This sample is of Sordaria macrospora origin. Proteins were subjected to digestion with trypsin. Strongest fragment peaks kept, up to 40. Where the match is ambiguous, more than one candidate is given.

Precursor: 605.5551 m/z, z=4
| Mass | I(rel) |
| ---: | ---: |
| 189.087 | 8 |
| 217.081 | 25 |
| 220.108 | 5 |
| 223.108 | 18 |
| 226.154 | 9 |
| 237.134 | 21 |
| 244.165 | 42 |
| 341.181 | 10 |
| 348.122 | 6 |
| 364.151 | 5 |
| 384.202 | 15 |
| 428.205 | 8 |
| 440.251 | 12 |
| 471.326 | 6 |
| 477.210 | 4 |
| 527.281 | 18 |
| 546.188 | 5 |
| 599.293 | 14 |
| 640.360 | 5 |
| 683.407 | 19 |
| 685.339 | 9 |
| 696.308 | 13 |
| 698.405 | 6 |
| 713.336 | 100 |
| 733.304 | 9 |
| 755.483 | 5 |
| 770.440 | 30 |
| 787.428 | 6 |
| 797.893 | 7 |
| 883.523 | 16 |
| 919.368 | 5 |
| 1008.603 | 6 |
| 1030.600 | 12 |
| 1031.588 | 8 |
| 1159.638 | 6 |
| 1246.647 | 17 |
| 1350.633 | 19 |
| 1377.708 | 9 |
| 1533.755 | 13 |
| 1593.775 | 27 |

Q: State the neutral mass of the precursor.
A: Neutral mass: 2418.191 Da; formula: (m/z − 1.00728) × 4.

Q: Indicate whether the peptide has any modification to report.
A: Negative.

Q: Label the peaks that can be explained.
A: 244.17 y2+; 471.33 y4+; 683.41 y6+; 770.44 y7+; 883.52 y8+; 1030.60 y9+; 1159.64 y10+; 1377.71 y12+; 1593.78 y14+; 237.13 b2+; 384.20 b3+; 599.29 b5+; 713.34 b6+; 226.15 y2-H2O+; 696.31 b6-NH3+; 685.34 a6+; 189.09 internal SE-CO; 217.08 internal SE; 341.18 internal PDK; 348.12 internal SEM; 364.15 internal SEF; 440.25 internal PDKV; 477.21 internal FTNN

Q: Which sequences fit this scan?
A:
1) VHFTNNISEMSEFISPDKVPK | 99%

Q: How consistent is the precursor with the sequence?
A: Theory gives m/z 605.5545; the error is then +1.0 ppm.

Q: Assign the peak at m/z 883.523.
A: The ion y8+ gives the peak at m/z 883.523; it corresponds to the last 8 residues (ISPDKVPK), charge 1+.